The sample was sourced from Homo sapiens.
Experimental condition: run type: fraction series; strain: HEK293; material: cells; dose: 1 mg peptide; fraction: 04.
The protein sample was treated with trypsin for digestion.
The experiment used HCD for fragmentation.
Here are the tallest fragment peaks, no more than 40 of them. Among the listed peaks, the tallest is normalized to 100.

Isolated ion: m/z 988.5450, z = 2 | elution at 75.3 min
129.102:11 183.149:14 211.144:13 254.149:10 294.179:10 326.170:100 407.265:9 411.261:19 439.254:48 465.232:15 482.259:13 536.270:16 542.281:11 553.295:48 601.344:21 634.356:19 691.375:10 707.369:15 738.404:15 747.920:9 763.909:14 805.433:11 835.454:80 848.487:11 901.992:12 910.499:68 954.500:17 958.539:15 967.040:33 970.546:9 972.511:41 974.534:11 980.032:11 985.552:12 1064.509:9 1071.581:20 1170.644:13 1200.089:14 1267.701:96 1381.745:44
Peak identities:
y2 +FK 294.179
y3 +I 407.265
y5 +GH 601.344
y6 +H 738.404
y7 +P 835.454
y8 +H 972.511
y9 +V 1071.581
y10 +V 1170.644
y11 +P 1267.701
y11 2+ 634.356
y12 +N 1381.745
y12 2+ 691.375
y13 2+ +I 747.920
y14 2+ +D 805.433
y16 2+ +PL 910.499
b2 +(carb)-LP 254.149
b4 +LD 482.259
y16-NH3 2+ 901.992
a1 129.102
precursor-NH3 2+ 980.032
int. PL-CO 183.149
int. PL 211.144
int. PLD 326.170
int. PLDI 439.254
int. PHGHI 542.281
int. PLDIN 553.295
Suggested sequence: (carb)-LPLDINPVVHPHGHIFK
Confidence: firm, 99%
Modified residues: carbamylation on the N-terminus
Elemental formula: C93H142N26O22
Monoisotopic mass: 1975.0792 Da
Error: -1.9 ppm
Intensity explained: 78%
Backbone bonds with an ion: 14 of 16
Source protein: Tubulin--tyrosine ligase-like protein 12 (TTLL12, Q14166)
Position in protein: 290-306
Measured neutral mass: 1975.075 Da
Residues the ladder does not order: G13-H14, F16-K17